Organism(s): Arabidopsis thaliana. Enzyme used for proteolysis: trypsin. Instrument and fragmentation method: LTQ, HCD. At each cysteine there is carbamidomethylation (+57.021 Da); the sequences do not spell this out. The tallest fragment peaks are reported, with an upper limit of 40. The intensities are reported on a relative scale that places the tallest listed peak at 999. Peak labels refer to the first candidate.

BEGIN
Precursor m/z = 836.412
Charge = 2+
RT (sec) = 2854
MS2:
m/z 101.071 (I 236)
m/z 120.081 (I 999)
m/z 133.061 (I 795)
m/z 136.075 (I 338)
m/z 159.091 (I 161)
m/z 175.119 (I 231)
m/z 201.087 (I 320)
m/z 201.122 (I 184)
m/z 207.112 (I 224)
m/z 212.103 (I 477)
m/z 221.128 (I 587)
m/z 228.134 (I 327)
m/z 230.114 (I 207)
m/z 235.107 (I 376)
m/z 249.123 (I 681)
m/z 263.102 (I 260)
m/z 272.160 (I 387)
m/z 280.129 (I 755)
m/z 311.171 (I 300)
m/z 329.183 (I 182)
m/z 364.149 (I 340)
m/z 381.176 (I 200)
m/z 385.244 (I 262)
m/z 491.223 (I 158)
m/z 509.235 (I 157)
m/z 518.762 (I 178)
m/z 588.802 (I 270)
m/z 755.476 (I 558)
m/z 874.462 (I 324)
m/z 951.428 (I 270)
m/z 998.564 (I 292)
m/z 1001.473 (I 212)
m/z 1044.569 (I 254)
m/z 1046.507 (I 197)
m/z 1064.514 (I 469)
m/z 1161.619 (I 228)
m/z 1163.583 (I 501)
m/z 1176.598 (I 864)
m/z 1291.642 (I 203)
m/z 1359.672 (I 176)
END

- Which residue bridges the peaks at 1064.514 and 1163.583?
  That is a gap of 99.069, so it matches valine (V) (residue mass 99.068).

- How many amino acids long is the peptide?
  Peptide length = 14 residues.

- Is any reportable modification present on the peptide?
  No modifications to list.

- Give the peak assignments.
  133.061 y1, 280.129 y2, 381.176 y3, 509.235 y4, 201.122 b2, 951.428 b8, 1064.514 b9, 1163.583 b10, 1291.642 b11, 263.102 y2-17, 364.149 y3-17, 491.223 y4-18, 1046.507 b9-18, 311.171 int(NTI-18), 329.183 int(NTI), 101.071 imm. Q, 120.081 imm. F, 159.091 imm. W

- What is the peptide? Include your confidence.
  1) LSDPWHNTIVQTFN (very strong, 99%)

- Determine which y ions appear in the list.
  y1, y2, y3 and y4.

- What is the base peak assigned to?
  The peak at m/z 120.081 comes from imm. F, that is, the immonium ion of phenylalanine.